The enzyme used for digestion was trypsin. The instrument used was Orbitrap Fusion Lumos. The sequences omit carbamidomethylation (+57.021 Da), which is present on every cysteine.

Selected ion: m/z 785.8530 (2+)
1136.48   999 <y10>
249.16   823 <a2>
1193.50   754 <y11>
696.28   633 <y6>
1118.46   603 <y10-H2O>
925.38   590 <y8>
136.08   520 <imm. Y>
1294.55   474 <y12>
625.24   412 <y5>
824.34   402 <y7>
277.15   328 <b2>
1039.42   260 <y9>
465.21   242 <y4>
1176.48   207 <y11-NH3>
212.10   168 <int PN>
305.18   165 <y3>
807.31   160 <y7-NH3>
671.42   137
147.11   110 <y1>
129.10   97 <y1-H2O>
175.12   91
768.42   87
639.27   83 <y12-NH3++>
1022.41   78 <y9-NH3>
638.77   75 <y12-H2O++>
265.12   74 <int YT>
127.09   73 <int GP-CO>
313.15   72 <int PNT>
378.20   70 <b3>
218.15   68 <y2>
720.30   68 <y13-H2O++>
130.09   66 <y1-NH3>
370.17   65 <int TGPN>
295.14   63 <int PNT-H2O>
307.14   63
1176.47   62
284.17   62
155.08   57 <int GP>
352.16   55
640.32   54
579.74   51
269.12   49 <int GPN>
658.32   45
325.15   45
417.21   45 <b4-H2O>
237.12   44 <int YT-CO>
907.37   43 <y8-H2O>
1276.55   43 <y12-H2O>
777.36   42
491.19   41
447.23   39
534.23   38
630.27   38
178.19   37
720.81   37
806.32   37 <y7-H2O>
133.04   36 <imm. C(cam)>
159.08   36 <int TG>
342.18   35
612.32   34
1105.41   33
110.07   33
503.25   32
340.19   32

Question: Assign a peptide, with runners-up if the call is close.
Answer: LYTGPNTQACCSAK (99%)

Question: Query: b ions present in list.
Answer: b2 and b3.

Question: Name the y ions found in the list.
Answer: y1, y2, y3, y4, y5, y6, y7, y8, y9, y10, y11 and y12.